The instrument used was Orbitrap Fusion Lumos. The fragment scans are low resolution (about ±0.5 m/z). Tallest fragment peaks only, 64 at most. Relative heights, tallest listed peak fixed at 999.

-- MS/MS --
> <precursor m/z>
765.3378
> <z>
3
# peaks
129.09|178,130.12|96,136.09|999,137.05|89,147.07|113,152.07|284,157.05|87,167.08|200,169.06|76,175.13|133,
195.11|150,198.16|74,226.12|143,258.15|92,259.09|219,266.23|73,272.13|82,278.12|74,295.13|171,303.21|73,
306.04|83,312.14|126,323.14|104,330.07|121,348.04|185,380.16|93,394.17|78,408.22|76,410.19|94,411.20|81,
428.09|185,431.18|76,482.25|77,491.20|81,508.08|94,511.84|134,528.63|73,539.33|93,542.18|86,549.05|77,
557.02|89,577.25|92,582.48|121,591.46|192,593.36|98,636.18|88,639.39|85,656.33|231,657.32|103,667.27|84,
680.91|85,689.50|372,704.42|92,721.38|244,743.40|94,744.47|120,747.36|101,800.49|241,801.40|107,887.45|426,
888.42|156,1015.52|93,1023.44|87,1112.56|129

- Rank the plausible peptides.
  LS[Phospho]PQGQQPVS[Phospho]PQSGSPQQQR
Probability: 99%
Other contenders: n/a

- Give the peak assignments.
  y2^2 (152.07), y1 (175.13), y2 (303.21), b4-98 (408.22), y3 (431.18), y10^2 (557.02), b11-98^2 or y11-98^2 (591.46), b6-98 (593.36), y5 (656.33), y5 iso1 (657.32), y13-98^2 or y12^2 (689.50), b12^2 (704.42), b7-98 (721.38), y6 (743.40), y7 (800.49), y7 iso1 (801.40), y8 (887.45), y9 or b9 (1015.52), y10 (1112.56)

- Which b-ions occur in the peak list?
  b12.